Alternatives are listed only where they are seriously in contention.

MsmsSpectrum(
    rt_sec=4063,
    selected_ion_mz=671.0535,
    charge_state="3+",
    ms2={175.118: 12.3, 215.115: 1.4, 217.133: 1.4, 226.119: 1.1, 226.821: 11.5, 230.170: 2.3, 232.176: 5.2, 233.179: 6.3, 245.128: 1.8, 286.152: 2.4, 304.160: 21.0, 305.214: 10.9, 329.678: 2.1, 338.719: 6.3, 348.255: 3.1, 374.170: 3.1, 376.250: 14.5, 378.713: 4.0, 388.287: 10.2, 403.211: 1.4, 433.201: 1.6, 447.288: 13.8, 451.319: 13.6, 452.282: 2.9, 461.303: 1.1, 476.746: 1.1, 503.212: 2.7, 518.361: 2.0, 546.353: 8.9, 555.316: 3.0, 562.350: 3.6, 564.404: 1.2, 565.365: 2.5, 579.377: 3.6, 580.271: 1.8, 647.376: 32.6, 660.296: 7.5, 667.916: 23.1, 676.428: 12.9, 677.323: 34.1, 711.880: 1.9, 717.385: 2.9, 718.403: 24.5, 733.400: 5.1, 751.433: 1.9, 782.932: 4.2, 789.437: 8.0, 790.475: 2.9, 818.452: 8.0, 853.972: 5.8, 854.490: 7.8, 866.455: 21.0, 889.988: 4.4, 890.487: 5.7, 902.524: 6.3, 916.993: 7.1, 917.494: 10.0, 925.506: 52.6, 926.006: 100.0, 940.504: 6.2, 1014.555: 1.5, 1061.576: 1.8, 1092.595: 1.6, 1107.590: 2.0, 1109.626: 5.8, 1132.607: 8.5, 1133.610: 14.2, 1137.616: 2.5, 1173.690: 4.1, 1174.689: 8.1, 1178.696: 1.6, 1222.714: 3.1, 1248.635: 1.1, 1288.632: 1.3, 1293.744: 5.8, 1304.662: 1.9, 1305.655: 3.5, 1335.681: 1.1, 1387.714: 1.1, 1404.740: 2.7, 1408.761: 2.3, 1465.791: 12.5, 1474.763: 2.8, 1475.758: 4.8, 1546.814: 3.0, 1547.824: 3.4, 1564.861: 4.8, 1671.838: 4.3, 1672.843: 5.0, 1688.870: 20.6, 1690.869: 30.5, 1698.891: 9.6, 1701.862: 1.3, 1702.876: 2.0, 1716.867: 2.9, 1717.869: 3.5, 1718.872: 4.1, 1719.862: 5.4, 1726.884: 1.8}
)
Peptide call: (+304.21)-AAVGDALK(+304.21)PFEER (confidence 0.99)
Formula: C78[13C]14H149N19[15N]4O26
Calculated mass: 2010.1395 Da
Bonds covered: 12 of 12
Residues whose order the peaks leave open: none
Ion assignments: y5 (677.323); y8++ (647.376); b5 (718.403); b8++ (667.916); y2 (304.160); b1 (376.250); b2 (447.288); y10 (1465.791); y1 (175.118); intact tag (305.214); b3 (546.353); b6 (789.437); y12++ (818.452); b11++ (854.490); y5-NH3 (660.296); b7 (902.524); y6 (1109.626); y8 (1293.744); y10++ (733.400); y11 (1564.861); y11++ (782.932); y11-NH3 (1547.824); internal PFE (374.170); y7 (1222.714); a1 (348.255); y6++ (555.316); internal PFEE (503.212); y2-H2O (286.152); y9 (1408.761); a3 (518.361); y4 (580.271); y3 (433.201); y6-NH3 (1092.595)
Probably co-isolated: (+304.21)-FLDADIQNNPQK(+304.21), 3+, precursor 671.04. Ions: y1 (451.319); b2 (565.365); y2 (579.377); y3 (676.428); b4 (751.433); y4 (790.475); b5 (866.455); b7 (1107.590); b9 (1335.681)

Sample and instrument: The protein sample was treated with trypsin for digestion. The instrument in this experiment was Orbitrap Fusion Lumos.